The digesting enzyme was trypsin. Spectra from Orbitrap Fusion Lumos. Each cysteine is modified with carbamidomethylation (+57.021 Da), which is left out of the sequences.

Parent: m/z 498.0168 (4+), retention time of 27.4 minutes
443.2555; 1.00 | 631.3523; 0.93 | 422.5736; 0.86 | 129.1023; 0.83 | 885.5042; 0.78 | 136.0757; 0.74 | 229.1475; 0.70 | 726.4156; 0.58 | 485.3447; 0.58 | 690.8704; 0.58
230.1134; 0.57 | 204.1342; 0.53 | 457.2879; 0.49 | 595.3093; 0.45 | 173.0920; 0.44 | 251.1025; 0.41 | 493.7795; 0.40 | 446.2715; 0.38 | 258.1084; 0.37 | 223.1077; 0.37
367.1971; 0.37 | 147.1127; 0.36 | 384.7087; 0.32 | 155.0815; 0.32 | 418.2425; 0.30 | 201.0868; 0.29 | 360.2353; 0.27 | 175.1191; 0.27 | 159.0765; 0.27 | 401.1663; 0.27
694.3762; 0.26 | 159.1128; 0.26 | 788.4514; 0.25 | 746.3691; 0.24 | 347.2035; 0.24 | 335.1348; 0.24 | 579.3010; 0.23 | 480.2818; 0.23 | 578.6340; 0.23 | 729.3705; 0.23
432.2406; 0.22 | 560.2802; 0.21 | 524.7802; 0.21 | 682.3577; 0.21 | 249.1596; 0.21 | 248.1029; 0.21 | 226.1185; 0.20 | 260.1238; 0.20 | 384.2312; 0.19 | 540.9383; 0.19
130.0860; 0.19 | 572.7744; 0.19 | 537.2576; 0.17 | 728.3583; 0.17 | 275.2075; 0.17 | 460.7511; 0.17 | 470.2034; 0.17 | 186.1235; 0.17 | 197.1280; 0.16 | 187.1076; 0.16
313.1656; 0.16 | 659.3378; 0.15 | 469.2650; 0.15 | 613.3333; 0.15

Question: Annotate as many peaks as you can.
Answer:
  147.1127 y1
  275.2075 y2
  485.3447 y4
  788.4514 y7
  885.5042 y8
  443.2555 y8²⁺
  493.7795 y9²⁺
  223.1077 b4²⁺
  659.3378 b6
  746.3691 b7
  129.1023 y1-H2O
  130.0860 y1-NH3
  728.3583 b7-H2O
  260.1238 internal-SAT
  401.1663 internal-PSTD

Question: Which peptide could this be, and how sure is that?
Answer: {"SNDKTLSVSATPSTDPIKK": "99%"}

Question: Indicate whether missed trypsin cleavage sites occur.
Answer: The enzyme failed to cut after K4 and K18, giving a count of 2.

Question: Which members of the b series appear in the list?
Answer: b4, b6 and b7.